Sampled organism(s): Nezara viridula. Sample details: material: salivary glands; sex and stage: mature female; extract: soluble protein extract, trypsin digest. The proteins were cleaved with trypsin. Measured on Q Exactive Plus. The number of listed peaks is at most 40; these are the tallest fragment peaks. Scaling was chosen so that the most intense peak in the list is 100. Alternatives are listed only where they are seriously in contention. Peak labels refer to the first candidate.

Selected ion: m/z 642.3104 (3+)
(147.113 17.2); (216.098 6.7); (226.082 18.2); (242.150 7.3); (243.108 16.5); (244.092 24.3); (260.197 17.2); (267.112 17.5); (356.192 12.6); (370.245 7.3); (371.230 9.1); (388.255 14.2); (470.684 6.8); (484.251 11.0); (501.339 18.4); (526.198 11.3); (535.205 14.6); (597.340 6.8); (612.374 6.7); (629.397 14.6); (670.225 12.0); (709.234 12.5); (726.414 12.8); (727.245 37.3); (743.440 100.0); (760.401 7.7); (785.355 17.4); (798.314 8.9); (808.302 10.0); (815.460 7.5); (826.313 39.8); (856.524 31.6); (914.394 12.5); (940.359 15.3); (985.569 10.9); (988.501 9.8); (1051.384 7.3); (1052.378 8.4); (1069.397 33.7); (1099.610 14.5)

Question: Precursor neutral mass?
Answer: 1923.909 Da, i.e. (m/z − 1.00728) × 3.

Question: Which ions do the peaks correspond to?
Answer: y6+ = 743.440 | b7+ = 826.313 | b6+ = 727.245 | b9+ = 1069.397 | y7+ = 856.524 | internal NE = 244.092 | y4+ = 501.339 | internal NE-H2O = 226.082 | y2+ = 260.197 | y1+ = 147.113 | internal NQ = 243.108 | b8+ = 940.359 | b9++ = 535.205 | y5+ = 629.397 | y9+ = 1099.610 | y3+ = 388.255 | y6-NH3+ = 726.414 | internal INQ = 356.192 | b6-H2O+ = 709.234 | b5+ = 670.225 | b9-H2O++ = 526.198 | internal NQLQ = 484.251 | y8+ = 985.569 | b7-H2O+ = 808.302 | y3-NH3+ = 371.230 | a7+ = 798.314 | b9-NH3+ = 1052.378 | y3-H2O+ = 370.245 | internal QL = 242.150 | b9-H2O+ = 1051.384 | b8++ = 470.684 | y5-NH3+ = 612.374 | internal NE-CO = 216.098

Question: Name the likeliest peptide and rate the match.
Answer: EHNC[Carbamidomethyl]EGVNEINQLQIK
Probability correct: 99%

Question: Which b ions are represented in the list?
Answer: b5, b6, b7, b8 and b9.

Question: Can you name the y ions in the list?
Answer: y1, y2, y3, y4, y5, y6, y7, y8 and y9.